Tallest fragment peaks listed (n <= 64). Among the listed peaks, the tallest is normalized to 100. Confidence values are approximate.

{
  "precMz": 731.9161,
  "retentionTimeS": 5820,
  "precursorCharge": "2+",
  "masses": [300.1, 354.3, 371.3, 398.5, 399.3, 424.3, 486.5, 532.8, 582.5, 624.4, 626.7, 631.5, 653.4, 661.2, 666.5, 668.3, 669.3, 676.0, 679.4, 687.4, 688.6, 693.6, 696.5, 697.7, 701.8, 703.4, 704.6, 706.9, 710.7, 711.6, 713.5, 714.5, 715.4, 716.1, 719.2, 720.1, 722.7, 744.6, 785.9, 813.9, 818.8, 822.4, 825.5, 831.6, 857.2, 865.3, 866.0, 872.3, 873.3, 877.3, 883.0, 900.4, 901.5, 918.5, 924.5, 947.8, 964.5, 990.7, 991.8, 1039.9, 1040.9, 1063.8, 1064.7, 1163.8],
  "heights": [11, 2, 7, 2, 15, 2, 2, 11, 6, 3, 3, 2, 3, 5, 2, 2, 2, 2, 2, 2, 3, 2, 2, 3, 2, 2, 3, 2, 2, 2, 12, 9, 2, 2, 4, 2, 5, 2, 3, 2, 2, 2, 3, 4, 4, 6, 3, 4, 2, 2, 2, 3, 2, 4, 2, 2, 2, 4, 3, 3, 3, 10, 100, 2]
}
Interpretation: GELVPDEVTVGIVK(+8), 55%
Measured neutral mass: 1461.818 Da
Peak annotations: b3 at 300.1; a4 at 371.3; b4 at 399.3; y10^2 at 532.8; y11^2 at 582.5; y6 at 624.4; y10 at 1064.7

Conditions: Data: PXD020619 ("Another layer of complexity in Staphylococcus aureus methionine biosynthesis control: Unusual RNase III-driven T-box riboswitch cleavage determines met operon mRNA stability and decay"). Sampled organism(s): Staphylococcus aureus subsp. aureus str. Newman. The digesting enzyme was trypsin. Fragmentation technique: CID. Fragment m/z values are accurate only to about 0.5.